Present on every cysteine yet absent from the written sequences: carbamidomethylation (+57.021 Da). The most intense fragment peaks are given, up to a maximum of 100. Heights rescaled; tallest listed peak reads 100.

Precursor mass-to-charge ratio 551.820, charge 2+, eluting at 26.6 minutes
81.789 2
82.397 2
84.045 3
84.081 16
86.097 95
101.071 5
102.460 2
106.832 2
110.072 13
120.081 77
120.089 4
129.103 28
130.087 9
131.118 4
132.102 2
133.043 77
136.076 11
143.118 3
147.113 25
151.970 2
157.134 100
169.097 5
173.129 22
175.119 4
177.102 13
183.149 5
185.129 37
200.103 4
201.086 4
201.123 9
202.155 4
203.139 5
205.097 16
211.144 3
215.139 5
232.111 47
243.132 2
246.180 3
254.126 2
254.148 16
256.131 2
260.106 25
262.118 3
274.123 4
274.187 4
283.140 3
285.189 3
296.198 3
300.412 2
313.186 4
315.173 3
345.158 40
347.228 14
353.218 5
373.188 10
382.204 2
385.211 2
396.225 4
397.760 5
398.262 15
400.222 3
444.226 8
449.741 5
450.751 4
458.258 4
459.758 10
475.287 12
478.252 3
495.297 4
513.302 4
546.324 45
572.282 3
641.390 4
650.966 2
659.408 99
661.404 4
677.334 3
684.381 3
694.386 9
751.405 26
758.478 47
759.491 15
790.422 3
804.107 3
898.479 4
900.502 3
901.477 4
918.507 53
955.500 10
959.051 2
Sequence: ALCVLAQTVK, very strong
Formula: C48H87N13O14S
Intensity explained: 70%
Backbone bonds with an ion: 8 of 9
Taxon: Homo sapiens
Annotated peaks: 84.05 is immonium Q-NH3, 84.08 is immonium K-NH3, 86.10 is immonium L/I, 101.07 is immonium Q, 129.10 is y1-H2O, 130.09 is y1-NH3, 133.04 is immonium C(cam), 147.11 is y1, 157.13 is a2, 173.13 is int. TV-CO, 185.13 is b2, 200.10 is int. AQ, 201.12 is int. TV, 232.11 is int. CV-CO, 246.18 is y2, 260.11 is int. CV, 274.12 is int. LC, 313.19 is int. LAQ, 345.16 is b3, 347.23 is y3, 373.19 is int. LCV, 400.22 is int. AQTV, 444.23 is b4, 450.75 is y8-H2O²⁺, 458.26 is y4-NH3, 459.76 is y8²⁺, 475.29 is y4, 546.32 is y5, 659.41 is y6, 758.48 is y7, 900.50 is y8-H2O, 901.48 is y8-NH3, 918.51 is y8

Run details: Source species: Homo sapiens. Conditions of this sample: run type: fraction series; strain: Hep3B; material: cells; health: hepatocellular carcinoma; method: Q Exactive, data-dependent LC-MS/MS; fraction: fraction 18. Dissociation method: HCD.